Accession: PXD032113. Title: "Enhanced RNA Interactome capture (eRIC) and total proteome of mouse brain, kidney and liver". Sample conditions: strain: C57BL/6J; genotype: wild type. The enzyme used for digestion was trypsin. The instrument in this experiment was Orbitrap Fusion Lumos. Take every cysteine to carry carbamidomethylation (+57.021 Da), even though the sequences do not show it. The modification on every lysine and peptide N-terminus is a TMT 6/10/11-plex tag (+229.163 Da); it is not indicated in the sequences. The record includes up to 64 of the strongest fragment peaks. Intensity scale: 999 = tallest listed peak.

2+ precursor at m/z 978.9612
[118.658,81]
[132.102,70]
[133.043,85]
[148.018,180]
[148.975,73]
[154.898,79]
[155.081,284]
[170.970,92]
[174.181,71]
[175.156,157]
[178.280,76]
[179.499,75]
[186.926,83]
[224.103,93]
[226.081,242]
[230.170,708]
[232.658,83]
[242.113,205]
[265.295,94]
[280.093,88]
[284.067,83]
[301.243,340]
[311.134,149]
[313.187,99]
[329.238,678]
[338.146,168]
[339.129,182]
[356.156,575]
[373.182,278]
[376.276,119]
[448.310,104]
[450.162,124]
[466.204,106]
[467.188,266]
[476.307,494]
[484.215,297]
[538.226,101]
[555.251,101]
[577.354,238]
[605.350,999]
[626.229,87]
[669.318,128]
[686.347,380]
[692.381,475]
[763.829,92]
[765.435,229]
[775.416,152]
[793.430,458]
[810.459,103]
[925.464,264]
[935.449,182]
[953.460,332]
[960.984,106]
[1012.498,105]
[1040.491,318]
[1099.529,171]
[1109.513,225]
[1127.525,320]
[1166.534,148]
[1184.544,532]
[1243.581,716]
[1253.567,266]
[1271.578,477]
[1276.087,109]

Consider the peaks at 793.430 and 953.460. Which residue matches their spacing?
Between the peaks lies a gap of 160.030, matching cysteine (C) with carbamidomethylation, for which the residue mass is 160.031.

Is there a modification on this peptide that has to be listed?
Negative.

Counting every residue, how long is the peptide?
Residues: 17.

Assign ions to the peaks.
132.10 → y1
133.04 → imm. C(cam)
155.08 → int(PG)
224.10 → int(GSP-H2O)
230.17 → cleaved tag
242.11 → int(GSP)
301.24 → a1
313.19 → y3-H2O
329.24 → b1
356.16 → int(PGSN)
448.31 → a2
476.31 → b2
484.22 → int(PGSNQ)
555.25 → int(PGSNQA)
577.35 → a3
605.35 → b3
669.32 → y7-NH3
686.35 → y7
692.38 → b4
765.44 → a5
775.42 → b5-H2O
793.43 → b5
925.46 → a6
935.45 → b6-H2O
953.46 → b6
1012.50 → a7
1040.49 → b7
1099.53 → a8
1109.51 → b8-H2O
1127.53 → b8
1166.53 → b9-H2O
1184.54 → b9
1243.58 → a10
1253.57 → b10-H2O
1271.58 → b10

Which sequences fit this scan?
- VFESTCSSGSPGSNQAL	99%

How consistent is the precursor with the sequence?
We calculate m/z 978.9622, so the error is -1.0 ppm.

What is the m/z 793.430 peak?
Assignment for m/z 793.430: b5, i.e. the first 5 residues (VFEST), charge 1+.

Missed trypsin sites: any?
The peptide contains none.